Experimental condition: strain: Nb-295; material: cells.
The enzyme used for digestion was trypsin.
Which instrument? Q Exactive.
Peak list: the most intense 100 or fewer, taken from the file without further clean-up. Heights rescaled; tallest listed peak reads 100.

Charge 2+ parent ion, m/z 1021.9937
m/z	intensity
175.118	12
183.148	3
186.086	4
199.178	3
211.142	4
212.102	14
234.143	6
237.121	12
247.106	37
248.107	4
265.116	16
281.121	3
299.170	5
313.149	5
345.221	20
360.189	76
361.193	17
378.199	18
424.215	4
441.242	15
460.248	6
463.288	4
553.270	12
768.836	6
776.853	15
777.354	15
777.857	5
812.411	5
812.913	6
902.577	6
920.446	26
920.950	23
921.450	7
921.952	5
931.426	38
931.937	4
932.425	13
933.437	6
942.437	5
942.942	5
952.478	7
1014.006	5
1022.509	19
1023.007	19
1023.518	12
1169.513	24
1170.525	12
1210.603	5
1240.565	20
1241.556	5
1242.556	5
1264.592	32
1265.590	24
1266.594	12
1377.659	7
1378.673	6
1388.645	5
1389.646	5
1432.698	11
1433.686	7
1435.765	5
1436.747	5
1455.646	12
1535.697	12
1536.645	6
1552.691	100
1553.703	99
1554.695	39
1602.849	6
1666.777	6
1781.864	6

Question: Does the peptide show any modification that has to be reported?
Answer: Reportable modification: yes; carbamidomethylation on C10.

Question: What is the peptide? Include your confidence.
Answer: YTILPNTAGC[+57.0215]YTVEDAVR
Conf.: 99%

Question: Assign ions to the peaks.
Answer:
y1	175.118
y3	345.221
y4	460.248
y8	952.478
y10	1169.513
y11	1240.565
y13	1455.646
y14	1552.691
y14++	776.853
b2	265.116
b3	378.199
b2-H2O	247.106
b3-H2O	360.189
a2	237.121
int LP-CO	183.148
int LP	211.142
int PN	212.102
int PNT	313.149
b2-H2O 13C	248.107
b3-H2O 13C	361.193
y14++ 13C	777.354
y14++ 13C2	777.857
y10 13C	1170.525
y14 13C	1553.703
y14 13C2	1554.695

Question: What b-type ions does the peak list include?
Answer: b2 and b3.

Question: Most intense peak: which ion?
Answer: m/z 1552.691 is identified as y14, representing the last 14 residues (PNTAGCYTVEDAVR), charge 1+.